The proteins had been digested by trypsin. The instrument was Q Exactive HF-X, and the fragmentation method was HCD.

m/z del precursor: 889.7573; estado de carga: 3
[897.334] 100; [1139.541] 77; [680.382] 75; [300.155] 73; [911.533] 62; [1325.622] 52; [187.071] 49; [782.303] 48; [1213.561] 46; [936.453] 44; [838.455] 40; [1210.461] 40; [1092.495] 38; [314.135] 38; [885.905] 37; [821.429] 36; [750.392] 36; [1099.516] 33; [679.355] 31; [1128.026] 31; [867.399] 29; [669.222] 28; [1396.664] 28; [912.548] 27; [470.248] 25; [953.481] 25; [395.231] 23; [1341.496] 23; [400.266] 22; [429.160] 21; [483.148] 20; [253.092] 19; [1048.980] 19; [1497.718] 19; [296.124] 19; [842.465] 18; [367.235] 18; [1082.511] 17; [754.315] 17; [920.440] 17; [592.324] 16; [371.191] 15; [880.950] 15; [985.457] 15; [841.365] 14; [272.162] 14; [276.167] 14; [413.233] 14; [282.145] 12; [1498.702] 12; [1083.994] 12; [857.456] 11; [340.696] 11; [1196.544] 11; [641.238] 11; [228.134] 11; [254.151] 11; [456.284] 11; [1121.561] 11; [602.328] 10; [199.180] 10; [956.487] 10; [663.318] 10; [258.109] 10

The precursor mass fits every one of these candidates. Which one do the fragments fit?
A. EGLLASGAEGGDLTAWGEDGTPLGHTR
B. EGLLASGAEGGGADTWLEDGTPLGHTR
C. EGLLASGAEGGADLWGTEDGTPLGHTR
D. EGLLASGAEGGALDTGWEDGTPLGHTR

A

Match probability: 99%
Annotation:
| m/z | ion |
|---|---|
| 187.071 | b2 |
| 258.109 | internal GAE |
| 272.162 | a3 |
| 276.167 | y2 |
| 282.145 | b3-H2O |
| 300.155 | b3 |
| 340.696 | y6++ |
| 395.231 | b4-H2O |
| 413.233 | b4 |
| 470.248 | y4 |
| 663.318 | y12++ |
| 680.382 | y6 |
| 821.429 | y8-NH3 |
| 838.455 | y8 |
| 920.440 | y18++ |
| 936.453 | y9-NH3 |
| 953.481 | y9 |
| 1048.980 | y21++ |
| 1082.511 | y10 |
| 1083.994 | y22-NH3++ |
| 1092.495 | y22++ |
| 1128.026 | y23++ |
| 1139.541 | y11 |
| 1196.544 | b25++ |
| 1325.622 | y12 |
| 1396.664 | y13 |
| 1497.718 | y14 |